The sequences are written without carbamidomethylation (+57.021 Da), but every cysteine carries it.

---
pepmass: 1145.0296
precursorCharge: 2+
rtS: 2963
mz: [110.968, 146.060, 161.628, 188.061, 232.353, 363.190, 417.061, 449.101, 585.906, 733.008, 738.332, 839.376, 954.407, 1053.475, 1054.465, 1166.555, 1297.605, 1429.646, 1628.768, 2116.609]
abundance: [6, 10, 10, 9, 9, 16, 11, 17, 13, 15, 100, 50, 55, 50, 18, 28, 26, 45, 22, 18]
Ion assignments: y3 +SEK = 363.190; y6 +PDY = 738.332; y7 +T = 839.376; y8 +D = 954.407; y9 +V = 1053.475; y10 +L = 1166.555; y11 +M = 1297.605; y14 +SLM = 1628.768
Match: LTGM(+15.99)QNSLMMLVDTPDYSEK
Probability correct: 80%
Other candidates: LTGMQNSLM(+15.99)MLVDTPDYSEK (confidence 10%)
Protein match: Conserved oligomeric Golgi complex subunit 7 (COG7, P83436) | Location: 154-173 | Precursor neutral mass: 2288.045 Da

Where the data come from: The sample material stems from Homo sapiens. The peptides come from proteins digested with trypsin. Dissociation method: HCD.